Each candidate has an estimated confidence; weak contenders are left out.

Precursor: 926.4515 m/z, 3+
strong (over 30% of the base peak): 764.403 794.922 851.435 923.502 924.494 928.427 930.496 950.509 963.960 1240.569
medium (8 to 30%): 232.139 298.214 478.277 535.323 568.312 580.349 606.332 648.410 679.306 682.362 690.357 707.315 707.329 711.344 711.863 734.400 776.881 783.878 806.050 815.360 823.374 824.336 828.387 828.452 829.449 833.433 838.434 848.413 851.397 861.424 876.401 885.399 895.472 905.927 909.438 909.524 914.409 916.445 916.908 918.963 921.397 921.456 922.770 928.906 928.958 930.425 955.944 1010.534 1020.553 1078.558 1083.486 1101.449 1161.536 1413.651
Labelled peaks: y2 (232.139); b3 (298.214); y4 (478.277); b6 (580.349); y5 (606.332); y6-NH3 (690.357); y13++ (707.329); y7 (764.403); y15++ (828.387); y8-H2O (833.433); y8 (851.435); y16-H2O++ (876.401); y16++ (885.399); b9 (895.472); y9 (950.509); y10 (1078.558); y23++ (1240.569); y13 (1413.651)
Leading candidate: IALPGQSNNINNQGMM(ox)QVSGTQFVGR - moderate; IALPGQSNNINNQGM(ox)MQVSGTQFVGR - very low

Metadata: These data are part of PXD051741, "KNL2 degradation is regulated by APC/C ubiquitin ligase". Sample origin: Arabidopsis thaliana. Experimental condition: extract: IgG bead affinity purification, in-gel tryptic digest. The sample was digested using trypsin. The instrument was maXis.